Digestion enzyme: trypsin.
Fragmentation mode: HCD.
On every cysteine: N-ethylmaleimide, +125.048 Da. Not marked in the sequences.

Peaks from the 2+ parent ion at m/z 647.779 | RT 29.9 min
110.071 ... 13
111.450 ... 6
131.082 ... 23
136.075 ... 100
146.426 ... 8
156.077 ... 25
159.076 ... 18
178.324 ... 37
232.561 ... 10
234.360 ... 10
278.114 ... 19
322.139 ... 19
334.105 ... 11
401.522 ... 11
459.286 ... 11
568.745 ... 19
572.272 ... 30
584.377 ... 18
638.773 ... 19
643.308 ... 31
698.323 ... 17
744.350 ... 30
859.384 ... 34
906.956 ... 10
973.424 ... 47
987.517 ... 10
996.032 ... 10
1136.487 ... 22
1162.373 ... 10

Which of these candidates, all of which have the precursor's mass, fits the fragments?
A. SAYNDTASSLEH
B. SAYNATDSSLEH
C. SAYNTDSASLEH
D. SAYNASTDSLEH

A - SAYNDTASSLEH. Matched b and y ions by option: 10 for A, 8 for B, 8 for C and 7 for D.

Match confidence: near certain
Assignments: [(110.071, "H immonium"), (131.082, "a2+"), (136.075, "Y immonium"), (156.077, "y1+"), (159.076, "b2+"), (278.114, "YN internal"), (322.139, "b3+"), (568.745, "y10++"), (572.272, "y5+"), (638.773, "precursor-H2O++"), (643.308, "y6+"), (744.350, "y7+"), (859.384, "y8+"), (973.424, "y9+"), (1136.487, "y10+")]